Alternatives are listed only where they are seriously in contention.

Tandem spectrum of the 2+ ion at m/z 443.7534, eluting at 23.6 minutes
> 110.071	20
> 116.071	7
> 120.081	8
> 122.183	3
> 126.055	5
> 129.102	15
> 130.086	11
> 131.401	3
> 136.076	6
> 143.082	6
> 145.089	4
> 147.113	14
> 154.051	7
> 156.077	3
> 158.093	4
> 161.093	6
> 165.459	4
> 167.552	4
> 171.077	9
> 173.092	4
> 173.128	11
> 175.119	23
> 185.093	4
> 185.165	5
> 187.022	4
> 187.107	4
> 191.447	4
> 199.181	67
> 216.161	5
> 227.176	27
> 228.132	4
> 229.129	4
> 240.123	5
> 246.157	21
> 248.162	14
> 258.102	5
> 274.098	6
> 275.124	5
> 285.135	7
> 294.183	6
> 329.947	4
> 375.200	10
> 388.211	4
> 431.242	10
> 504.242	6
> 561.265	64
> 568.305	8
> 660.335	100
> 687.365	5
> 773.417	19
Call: LLVGEEAR
Estimated confidence: confident
Not ruled out: n/a
Mods: none
Theoretical neutral mass: 885.4920 Da
Intensity explained: 57%
Cleavages seen: 7 of 7
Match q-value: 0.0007
Protein: Lamin Dm0 (Lam, P08928)
Residues: 402-409
Organism: Drosophila melanogaster
Order taken from the database: none
Fragment assignments:
158.093,y1-NH3
175.119,y1
199.181,a2
227.176,b2
229.129,y2-NH3
246.157,y2
375.200,y3
504.242,y4
561.265,y5
660.335,y6
773.417,y7

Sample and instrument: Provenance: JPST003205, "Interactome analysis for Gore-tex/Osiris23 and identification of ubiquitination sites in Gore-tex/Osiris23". The sample was obtained from Drosophila melanogaster. The sample: strain: Schneider 2 (S2) cells; material: cultured cells; medium: Sf-900II serum-free medium. Enzymatic digestion was performed using trypsin.